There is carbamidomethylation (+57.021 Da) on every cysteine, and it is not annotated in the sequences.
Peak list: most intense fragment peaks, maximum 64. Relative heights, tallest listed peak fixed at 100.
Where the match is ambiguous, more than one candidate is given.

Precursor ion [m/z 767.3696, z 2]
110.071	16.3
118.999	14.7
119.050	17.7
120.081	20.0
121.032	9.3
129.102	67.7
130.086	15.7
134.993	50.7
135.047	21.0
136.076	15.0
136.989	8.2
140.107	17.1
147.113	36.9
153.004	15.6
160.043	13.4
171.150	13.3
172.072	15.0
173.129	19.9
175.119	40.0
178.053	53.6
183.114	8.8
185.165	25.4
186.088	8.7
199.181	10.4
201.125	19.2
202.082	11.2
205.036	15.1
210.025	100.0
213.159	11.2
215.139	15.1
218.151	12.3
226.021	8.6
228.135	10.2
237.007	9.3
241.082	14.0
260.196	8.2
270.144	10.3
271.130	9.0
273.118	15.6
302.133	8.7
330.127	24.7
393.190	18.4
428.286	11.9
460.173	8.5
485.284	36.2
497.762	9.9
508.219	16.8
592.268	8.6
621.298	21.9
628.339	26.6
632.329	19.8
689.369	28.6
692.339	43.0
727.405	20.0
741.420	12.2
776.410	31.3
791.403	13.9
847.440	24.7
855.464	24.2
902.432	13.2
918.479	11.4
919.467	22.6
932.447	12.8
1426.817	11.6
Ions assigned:
ion	m/z
b2	172.072
y1	175.119
b3	273.118
y3	393.190
y4	508.219
y5	621.298
y6-CH4SO	628.339
y6	692.339
y7-CH4SO	727.405
y7	791.403
y8-CH4SO	855.464
y8-NH3	902.432
y8	919.467
Putative IDs:
1) NGTDGGLQVAIDAM[+15.9949]R	99%
Modifications: oxidation on M14
Chemical formula: C61H104N20O24S
Theoretical neutral mass: 1532.7253 Da
Intensity explained: 23%
Bonds covered: 9 of 14
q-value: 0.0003
Protein: Phospho-2-dehydro-3-deoxyheptonate aldolase, phenylalanine-inhibited (ARO3, P14843)
Taxon: Saccharomyces cerevisiae
Precursor neutral mass: 1532.725 Da
Residues the ladder does not order: N1-G2, D4-L7, A13-M14

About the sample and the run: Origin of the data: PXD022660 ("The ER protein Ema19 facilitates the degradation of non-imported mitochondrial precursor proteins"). The study covers Chlamydomonas reinhardtii and Saccharomyces cerevisiae. Experimental condition: material: cell lysate; medium: full medium with 2% glucose; extract: GFP-Trap co-immunoprecipitation, on-bead tryptic digest. Proteolysis: trypsin. Spectra from Q Exactive HF. Fragments with a clear isotope pattern were recalculated as singly charged ions.